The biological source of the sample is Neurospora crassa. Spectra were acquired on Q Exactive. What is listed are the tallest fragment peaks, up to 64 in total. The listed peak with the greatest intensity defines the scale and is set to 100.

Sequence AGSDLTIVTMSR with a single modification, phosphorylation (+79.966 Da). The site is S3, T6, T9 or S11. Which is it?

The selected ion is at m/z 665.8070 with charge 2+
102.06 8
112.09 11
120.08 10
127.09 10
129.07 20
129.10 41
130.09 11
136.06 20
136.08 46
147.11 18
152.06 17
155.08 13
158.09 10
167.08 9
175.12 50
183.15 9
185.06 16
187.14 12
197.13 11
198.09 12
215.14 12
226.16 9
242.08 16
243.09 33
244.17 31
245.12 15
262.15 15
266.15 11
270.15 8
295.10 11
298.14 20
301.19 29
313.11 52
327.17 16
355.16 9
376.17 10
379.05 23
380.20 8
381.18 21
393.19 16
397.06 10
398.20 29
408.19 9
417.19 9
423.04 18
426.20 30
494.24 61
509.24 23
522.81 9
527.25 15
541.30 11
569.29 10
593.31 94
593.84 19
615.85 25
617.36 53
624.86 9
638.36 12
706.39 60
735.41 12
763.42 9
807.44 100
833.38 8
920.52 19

Result: site S3, AGS[Phospho]DLTIVTMSR. On the basis of y7 at 807.44 and y8 at 920.52, the site that fits is S3, not T6. Modification at S3 explains y4 at 494.24, y5 at 593.31 and y7 at 807.44; modification at T9 does not. S3 fits y4 at 494.24, y5 at 593.31 and y7 at 807.44; the alternative, S11, fails to.

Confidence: near certain
Labelled peaks: [(112.09, "imm(R-NH3)"), (129.07, "b2"), (158.09, "y1-NH3"), (175.12, "y1"), (187.14, "int. LT-CO"), (197.13, "int. LT-H2O"), (198.09, "b3-H3PO4"), (215.14, "int. LT"), (245.12, "y2-NH3"), (262.15, "y2"), (313.11, "b4-H3PO4"), (376.17, "y3-NH3"), (393.19, "y3"), (426.20, "b5-H3PO4"), (494.24, "y4"), (527.25, "b6-H3PO4"), (593.31, "y5"), (706.39, "y6"), (807.44, "y7"), (920.52, "y8")]